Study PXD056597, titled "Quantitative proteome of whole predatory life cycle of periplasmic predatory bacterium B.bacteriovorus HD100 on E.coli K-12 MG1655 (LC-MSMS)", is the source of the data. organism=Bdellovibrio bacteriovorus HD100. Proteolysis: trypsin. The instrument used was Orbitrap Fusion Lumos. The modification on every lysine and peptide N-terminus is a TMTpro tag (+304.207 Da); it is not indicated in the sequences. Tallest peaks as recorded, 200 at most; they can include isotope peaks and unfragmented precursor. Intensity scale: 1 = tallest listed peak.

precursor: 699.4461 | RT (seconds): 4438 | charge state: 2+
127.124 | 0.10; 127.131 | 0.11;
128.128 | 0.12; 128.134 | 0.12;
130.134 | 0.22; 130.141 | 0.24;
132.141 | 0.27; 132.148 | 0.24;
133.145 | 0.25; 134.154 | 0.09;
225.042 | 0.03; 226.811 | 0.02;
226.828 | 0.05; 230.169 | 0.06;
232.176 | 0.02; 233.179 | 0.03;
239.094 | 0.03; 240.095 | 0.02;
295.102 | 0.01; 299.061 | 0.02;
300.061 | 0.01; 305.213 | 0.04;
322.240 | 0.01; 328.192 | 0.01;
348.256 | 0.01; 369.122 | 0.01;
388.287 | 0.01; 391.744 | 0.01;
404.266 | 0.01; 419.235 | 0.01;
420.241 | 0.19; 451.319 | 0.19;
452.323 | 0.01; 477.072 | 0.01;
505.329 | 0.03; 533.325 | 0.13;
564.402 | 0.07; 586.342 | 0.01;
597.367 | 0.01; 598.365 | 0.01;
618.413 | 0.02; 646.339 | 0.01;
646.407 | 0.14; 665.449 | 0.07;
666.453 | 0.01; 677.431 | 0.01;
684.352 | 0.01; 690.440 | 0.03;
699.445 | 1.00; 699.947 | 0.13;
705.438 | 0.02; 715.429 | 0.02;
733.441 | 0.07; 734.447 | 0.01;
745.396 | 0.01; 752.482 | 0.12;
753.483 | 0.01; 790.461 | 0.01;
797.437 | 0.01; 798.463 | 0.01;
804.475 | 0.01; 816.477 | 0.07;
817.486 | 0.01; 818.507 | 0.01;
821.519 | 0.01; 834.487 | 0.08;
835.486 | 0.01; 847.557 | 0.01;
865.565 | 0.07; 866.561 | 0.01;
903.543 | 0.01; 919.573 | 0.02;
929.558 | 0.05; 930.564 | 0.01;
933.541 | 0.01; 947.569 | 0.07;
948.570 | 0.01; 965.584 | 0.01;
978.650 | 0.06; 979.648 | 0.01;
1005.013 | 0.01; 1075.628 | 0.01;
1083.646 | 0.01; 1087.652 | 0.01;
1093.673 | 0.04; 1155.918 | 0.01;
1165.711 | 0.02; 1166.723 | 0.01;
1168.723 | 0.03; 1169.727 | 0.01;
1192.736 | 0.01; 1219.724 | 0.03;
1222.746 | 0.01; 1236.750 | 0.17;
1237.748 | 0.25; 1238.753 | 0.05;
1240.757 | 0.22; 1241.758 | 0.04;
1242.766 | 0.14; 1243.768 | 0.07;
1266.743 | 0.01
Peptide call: DILSTIK
Confidence: 95%
Modified residues: only the fixed ones; Elemental formula: C51[13C]14H114N10[15N]4O18; Monoisotopic mass: 1396.8787 Da; Precursor mass error: -0.7 ppm; Share of listed intensity explained: 73%; Bonds covered: 6 of 6; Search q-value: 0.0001; Species: Bdellovibrio bacteriovorus; Precursor neutral mass: 1396.878 Da
Assignments: 127.124 (tag reporter); 127.131 (tag reporter); 128.128 (tag reporter); 128.134 (tag reporter); 130.134 (tag reporter); 130.141 (tag reporter); 132.141 (tag reporter); 132.148 (tag reporter); 133.145 (tag reporter); 134.154 (tag reporter); 305.213 (cleaved tag); 420.241 (b1); 451.319 (y1); 452.323 (y1 M+1); 505.329 (a2); 533.325 (b2); 564.402 (y2); 618.413 (a3); 646.407 (b3); 665.449 (y3); 666.453 (y3 M+1); 690.440 (parent-H2O++); 699.445 (parent++); 699.947 (parent++ M+1); 715.429 (b4-H2O); 733.441 (b4); 734.447 (b4 M+1); 752.482 (y4); 753.483 (y4 M+1); 816.477 (b5-H2O); 817.486 (b5-H2O M+1); 834.487 (b5); 835.486 (b5 M+1); 847.557 (y5-H2O); 865.565 (y5); 866.561 (y5 M+1); 919.573 (a6); 929.558 (b6-H2O); 930.564 (b6-H2O M+1); 947.569 (b6); 948.570 (b6 M+1); 978.650 (y6); 979.648 (y6 M+1)